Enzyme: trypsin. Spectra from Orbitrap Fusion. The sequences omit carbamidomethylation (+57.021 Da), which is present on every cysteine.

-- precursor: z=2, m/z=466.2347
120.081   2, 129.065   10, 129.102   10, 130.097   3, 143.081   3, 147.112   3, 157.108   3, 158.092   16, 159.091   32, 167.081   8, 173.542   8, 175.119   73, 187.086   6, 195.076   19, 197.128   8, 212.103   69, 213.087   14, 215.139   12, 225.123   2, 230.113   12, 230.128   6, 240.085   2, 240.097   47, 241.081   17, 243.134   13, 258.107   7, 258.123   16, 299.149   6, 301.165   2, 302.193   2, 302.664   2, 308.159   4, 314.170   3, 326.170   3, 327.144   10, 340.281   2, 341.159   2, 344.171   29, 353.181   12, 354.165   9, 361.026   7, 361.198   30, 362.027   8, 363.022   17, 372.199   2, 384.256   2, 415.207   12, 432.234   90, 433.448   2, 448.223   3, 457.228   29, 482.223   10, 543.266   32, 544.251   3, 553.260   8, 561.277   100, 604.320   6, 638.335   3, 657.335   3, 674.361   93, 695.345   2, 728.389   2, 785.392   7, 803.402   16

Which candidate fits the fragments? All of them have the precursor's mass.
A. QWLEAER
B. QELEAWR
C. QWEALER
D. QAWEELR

B
How many b and y ions match? 2 for A, 7 for B, 2 for C and 2 for D.

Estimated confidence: 99%
Ions assigned:
157.108 y1-H2O
158.092 y1-NH3
159.091 W immonium
175.119 y1
215.139 int EL-CO
225.123 int EL-H2O
230.113 a2
230.128 int AW-CO
240.097 b2-H2O
241.081 b2-NH3
243.134 int EL
258.107 b2
258.123 int AW
314.170 int LEA
344.171 y2-NH3
353.181 b3-H2O
354.165 b3-NH3
361.198 y2
415.207 y3-NH3
432.234 y3
457.228 precursor-H2O++
482.223 b4-H2O
543.266 y4-H2O
544.251 y4-NH3
553.260 b5-H2O
561.277 y4
657.335 y5-NH3
674.361 y5
785.392 y6-H2O
803.402 y6